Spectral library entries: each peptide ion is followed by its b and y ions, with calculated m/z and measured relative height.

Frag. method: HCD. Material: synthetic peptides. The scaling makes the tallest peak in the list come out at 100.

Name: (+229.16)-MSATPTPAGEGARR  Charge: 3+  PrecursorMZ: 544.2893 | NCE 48
175.1190	62	y1
230.1430	10	y4^2+
294.6642	1	y5^2+
323.1750	4	y6^2+
331.2201	2	y2
358.6935	4	y7^2+
361.2107	31	b1
402.2572	1	y3
407.2199	22	y8^2+
448.2427	64	b2
457.7438	1	y9^2+
459.2786	7	y4
506.2701	2	y10^2+
519.2798	100	b3
588.3212	1	y5
620.3275	95	b4
645.3427	7	y6
716.3798	6	y7
717.3802	3	b5
813.4326	9	y8
818.4280	6	b6
1011.5330	1	y10

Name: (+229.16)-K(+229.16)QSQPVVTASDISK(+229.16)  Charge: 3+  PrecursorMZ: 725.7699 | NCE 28
358.2470	3	b2^2+
376.2757	14	y1
401.7630	8	b3^2+
463.3078	36	y2
465.7923	75	b4^2+
514.3187	11	b5^2+
563.8528	97	b6^2+
576.3918	31	y3
613.3871	100	b7^2+
623.3662	11	y10^2+
663.9109	56	b8^2+
691.4188	19	y4
699.4294	33	b9^2+
742.9455	17	b10^2+
778.4508	47	y5
800.4590	50	b11^2+
849.4879	28	y6
857.0010	14	b12^2+
900.5170	3	b13^2+
930.5773	17	b4
950.5356	36	y7
1049.6040	22	y8
1225.7668	3	b7
1245.7252	11	y10

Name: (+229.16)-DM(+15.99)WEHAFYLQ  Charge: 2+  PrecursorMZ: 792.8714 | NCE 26
147.0764	4	y1
260.1605	5	y2
345.1971	2	b1
423.2238	3	y3
472.7103	19	b5^2+
508.2289	47	b6^2+
570.2922	3	y4
581.7631	79	b7^2+
663.2947	100	b8^2+
678.3119	1	b3
719.8368	52	b9^2+
778.3882	3	y6
807.3544	8	b4
944.4134	12	b5
1015.4505	12	b6
1162.5189	10	b7
1325.5823	4	b8
1438.6663	1	b9

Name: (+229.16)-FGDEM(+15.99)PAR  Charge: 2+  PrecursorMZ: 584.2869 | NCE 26
175.1190	24	y1
343.2088	7	y3
377.2386	9	b1
434.2601	1	b2
490.2442	17	y4
549.2870	100	b3
619.2868	65	y5
678.3297	27	b4
734.3138	2	y6
791.3352	8	y7
825.3651	24	b5
993.4549	12	b7

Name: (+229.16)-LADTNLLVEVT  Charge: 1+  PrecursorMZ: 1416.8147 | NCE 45
343.2543	57	b1
414.2914	26	b2
529.3184	100	b3
630.3660	23	b4
744.4089	45	b5
857.4930	7	b6
970.5771	1	b7

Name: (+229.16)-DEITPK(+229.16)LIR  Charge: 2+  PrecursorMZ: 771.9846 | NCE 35
175.1190	100	y1
288.2030	7	y2
345.1971	54	b1
474.2397	22	b2
571.8447	8	b6^2+
587.3238	10	b3
599.8896	30	y8^2+
628.3867	15	b7^2+
684.9288	11	b8^2+
688.3715	16	b4
855.5977	14	y5
956.6454	8	y6
1069.7295	16	y7
1198.7721	14	y8

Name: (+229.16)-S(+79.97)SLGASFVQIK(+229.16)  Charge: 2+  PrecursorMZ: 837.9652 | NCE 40
376.2757	100	y1
397.1686	19	b1
484.2006	3	b2
489.3598	46	y2
597.2847	6	b3
617.4184	51	y3
654.3062	9	b4
716.4868	24	y4
725.3433	5	b5
812.3752	2	b6
863.5552	14	y5
950.5872	17	y6
1021.6243	6	y7
1058.5121	3	b8
1078.6458	16	y8
1186.5707	2	b9
1191.7299	4	y9
1278.7620	4	y10

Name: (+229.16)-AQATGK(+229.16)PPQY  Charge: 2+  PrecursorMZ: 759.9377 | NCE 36
182.0812	1	y1
301.2073	24	b1
310.1397	2	y2
407.1925	20	y3
429.2659	24	b2
500.3030	17	b3
504.2453	100	y4
508.3187	50	b6^2+
556.8450	10	b7^2+
601.3507	15	b4
605.3714	1	b8^2+
658.3721	12	b5
669.4007	22	b9^2+
861.5032	28	y5
918.5247	9	y6
1015.6301	27	b6
1019.5723	10	y7
1090.6094	8	y8
1218.6680	6	y9

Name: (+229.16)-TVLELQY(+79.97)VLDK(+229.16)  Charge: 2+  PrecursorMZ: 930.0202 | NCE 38
331.2179	46	b1
376.2757	100	y1
430.2863	50	b2
491.3027	22	y2
543.3704	32	b3
604.3867	20	y3
672.4130	45	b4
703.4551	12	y4
785.4970	17	b5
913.5556	15	b6
946.4848	7	y5
1074.5433	1	y6
1156.5852	8	b7
1187.6274	7	y7
1255.6537	4	b8
1316.6700	2	y8
1368.7378	2	b9
1429.7542	5	y9
1483.7646	5	b10
1528.8225	2	y10

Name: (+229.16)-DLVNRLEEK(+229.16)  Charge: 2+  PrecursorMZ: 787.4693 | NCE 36
345.1971	15	b1
376.2757	18	y1
414.2505	1	b5^2+
452.2767	2	y5^2+
458.2812	9	b2
505.3183	14	y2
509.2982	2	y6^2+
535.3138	3	b7^2+
557.3496	8	b3
558.8323	2	y7^2+
599.8351	5	b8^2+
615.3744	100	y8^2+
634.3609	7	y3
671.3926	4	b4
747.4450	11	y4
827.4937	6	b5
903.5461	2	y5
940.5778	2	b6
1017.5891	3	y6
1069.6204	9	b7
1116.6575	3	y7
1198.6630	10	b8
1229.7415	8	y8

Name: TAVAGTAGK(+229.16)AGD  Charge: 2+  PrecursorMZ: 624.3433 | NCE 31
173.0921	80	b2
262.1034	5	y3
272.1605	88	b3
343.1976	29	b4
374.2136	6	y6^2+
400.2191	9	b5
424.7374	10	y7^2+
453.2481	15	y8^2+
488.7667	14	y9^2+
493.7953	5	b9^2+
501.2667	8	b6
538.3009	16	y10^2+
572.3038	5	b7
619.3613	11	y4
676.3827	100	y5
747.4199	64	y6
848.4675	41	y7
905.4890	93	y8
976.5261	73	y9
1075.5945	5	y10

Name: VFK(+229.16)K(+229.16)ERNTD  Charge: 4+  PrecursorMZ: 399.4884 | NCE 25
134.0448	4	y1
247.1441	5	b2
302.7047	6	b3^2+
450.2698	100	y7^3+
454.2870	9	b7^3+
487.9696	6	b8^3+
496.2721	33	y6^2+
499.2926	84	y8^3+
505.2365	3	y4
634.2791	9	y5

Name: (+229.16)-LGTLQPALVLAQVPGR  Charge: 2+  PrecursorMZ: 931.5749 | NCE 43
175.1190	49	y1
232.1404	4	y2
329.1932	96	y3
343.2543	66	b1
400.2757	58	b2
428.2616	21	y4
501.3234	100	b3
556.3202	9	y5
614.4075	43	b4
627.3573	14	y6
740.4413	12	y7
742.4661	75	b5
839.5188	10	b6
910.5559	23	b7
952.5938	5	y9
1023.6400	21	b8
1120.6837	50	y11
1122.7084	9	b9
1235.7925	4	b10
1248.7423	10	y12
1306.8296	2	b11
1361.8263	7	y13
1462.8740	3	y14
1519.8955	8	y15